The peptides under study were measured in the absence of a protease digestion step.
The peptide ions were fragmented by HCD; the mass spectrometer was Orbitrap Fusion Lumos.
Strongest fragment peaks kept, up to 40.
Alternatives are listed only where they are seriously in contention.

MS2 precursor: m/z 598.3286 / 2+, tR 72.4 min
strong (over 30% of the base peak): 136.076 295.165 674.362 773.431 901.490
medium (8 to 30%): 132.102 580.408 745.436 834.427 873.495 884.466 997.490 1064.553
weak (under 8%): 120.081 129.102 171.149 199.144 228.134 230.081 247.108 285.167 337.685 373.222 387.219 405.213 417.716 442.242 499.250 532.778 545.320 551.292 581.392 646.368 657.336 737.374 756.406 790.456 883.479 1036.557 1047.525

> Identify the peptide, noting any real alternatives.
- QRFLEVQYL (confident, 99%)

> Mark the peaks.
ion	m/z
imm F	120.081
y1	132.102
imm Y	136.076
internal-VQ	228.134
b2	285.167
y2	295.165
b5^2	337.685
b6^2	387.219
y3-18	405.213
b7-18^2	442.242
b8^2	532.778
b4	545.320
a5	646.368
b5-17	657.336
b5	674.362
a6	745.436
b6-17	756.406
b6	773.431
a7	873.495
b7-18	883.479
b7-17	884.466
b7	901.490
a8	1036.557
b8-17	1047.525
b8	1064.553
Further peaks fit a co-eluting peptide: VVYPWTQRF, 2+, precursor 598.32. Ions: b2 199.144, y4 551.292, y5 737.374, y6 834.427, y7 997.490